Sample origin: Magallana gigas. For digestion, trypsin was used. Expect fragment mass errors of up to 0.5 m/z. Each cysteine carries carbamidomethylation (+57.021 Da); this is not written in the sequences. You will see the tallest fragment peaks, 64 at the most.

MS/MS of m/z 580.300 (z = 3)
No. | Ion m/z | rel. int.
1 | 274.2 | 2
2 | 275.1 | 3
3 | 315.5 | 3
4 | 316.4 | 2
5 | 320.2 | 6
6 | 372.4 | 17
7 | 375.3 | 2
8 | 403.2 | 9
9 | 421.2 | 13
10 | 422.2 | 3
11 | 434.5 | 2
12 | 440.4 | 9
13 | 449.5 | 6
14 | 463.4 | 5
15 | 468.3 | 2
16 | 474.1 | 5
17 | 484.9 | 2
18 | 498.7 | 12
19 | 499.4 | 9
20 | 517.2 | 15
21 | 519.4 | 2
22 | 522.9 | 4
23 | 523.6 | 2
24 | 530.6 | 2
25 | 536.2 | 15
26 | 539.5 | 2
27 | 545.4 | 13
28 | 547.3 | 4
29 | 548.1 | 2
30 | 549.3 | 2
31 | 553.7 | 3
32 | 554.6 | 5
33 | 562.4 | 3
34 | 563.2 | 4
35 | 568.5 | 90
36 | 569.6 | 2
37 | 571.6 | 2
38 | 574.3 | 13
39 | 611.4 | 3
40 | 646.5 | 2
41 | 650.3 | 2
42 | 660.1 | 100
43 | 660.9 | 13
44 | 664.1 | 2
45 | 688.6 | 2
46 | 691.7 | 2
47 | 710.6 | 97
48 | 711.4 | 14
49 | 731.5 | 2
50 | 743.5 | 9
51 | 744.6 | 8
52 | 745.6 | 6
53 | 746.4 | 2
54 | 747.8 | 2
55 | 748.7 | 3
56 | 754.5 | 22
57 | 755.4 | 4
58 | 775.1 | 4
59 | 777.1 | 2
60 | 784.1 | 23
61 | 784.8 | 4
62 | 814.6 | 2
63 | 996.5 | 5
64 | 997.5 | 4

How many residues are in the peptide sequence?
Residue count: 16.

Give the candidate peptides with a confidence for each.
DGFTPLAVALQQGHER (confidence 0.99)

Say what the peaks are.
320.2 = b3; 403.2 = b4-H2O; 421.2 = b4; 422.2 = b4 M+1; 440.4 = y12+++; 611.4 = y11++; 660.1 = y12++; 710.6 = y13++; 754.5 = y6; 755.4 = y6 M+1; 784.1 = y14++

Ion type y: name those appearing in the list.
y6, y11, y12, y13 and y14.